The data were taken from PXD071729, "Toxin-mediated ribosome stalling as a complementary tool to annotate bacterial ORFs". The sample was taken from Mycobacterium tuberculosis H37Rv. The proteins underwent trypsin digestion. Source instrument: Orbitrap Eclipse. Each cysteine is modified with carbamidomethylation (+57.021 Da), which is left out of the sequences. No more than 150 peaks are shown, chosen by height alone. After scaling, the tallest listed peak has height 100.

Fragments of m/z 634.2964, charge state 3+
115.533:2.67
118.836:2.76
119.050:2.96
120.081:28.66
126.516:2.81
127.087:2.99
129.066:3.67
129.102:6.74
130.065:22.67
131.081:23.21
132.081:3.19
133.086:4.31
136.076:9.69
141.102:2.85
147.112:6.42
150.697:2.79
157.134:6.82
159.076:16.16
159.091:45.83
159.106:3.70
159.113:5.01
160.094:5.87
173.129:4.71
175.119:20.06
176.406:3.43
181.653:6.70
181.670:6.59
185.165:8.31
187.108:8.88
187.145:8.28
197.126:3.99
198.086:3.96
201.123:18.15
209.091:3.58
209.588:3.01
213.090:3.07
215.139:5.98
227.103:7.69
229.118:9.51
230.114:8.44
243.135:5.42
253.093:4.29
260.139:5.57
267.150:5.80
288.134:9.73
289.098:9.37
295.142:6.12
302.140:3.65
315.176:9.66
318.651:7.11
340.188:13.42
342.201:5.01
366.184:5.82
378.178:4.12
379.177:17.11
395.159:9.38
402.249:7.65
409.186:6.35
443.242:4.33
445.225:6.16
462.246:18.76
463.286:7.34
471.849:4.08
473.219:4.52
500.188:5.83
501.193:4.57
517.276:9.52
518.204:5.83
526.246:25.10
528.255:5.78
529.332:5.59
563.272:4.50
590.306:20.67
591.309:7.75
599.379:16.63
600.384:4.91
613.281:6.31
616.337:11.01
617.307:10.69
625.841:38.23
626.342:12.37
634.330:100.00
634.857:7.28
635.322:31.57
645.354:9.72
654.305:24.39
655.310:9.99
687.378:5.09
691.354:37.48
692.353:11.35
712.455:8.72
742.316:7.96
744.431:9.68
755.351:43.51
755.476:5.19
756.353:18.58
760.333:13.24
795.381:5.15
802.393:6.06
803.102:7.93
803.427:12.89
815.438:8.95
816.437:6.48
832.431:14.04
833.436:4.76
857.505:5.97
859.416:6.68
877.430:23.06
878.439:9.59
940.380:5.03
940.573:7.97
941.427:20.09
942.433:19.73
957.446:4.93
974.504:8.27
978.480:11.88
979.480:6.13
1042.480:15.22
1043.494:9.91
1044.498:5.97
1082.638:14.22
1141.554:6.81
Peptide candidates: {"SAAGCALEVTWTQFGM[Oxidation]R": 0.99}
Calculated mass: 1899.8608 Da
Intensity explained: 43%
Bonds covered: 11 of 16
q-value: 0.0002
From protein: Acyl-AMP synthetase (fadD31, I6Y7V6)
Location: 61-77
Taxon: Mycobacterium tuberculosis
Peak annotations: 175.119 y1, 379.177 y3, 526.246 y4, 654.305 y5, 755.351 y6, 378.178 y6²⁺, 941.427 y7, 1042.480 y8, 1141.554 y9, 159.076 b2, 230.114 b3, 518.204 b6, 760.333 b8, 315.176 y3-CH4SO, 462.246 y4-CH4SO, 590.306 y5-CH4SO, 691.354 y6-CH4SO, 877.430 y7-CH4SO, 978.480 y8-CH4SO, 500.188 b6-H2O, 613.281 b7-H2O, 742.316 b8-H2O, 131.081 a2, 289.098 internal AGC, 342.201 internal LEV, 120.081 Imm-F, 159.091 Imm-W, 160.094 Imm-W 13C, 591.309 y5-CH4SO 13C, 655.310 y5 13C, 692.353 y6-CH4SO 13C, 756.353 y6 13C, 878.439 y7-CH4SO 13C, 942.433 y7 13C, 979.480 y8-CH4SO 13C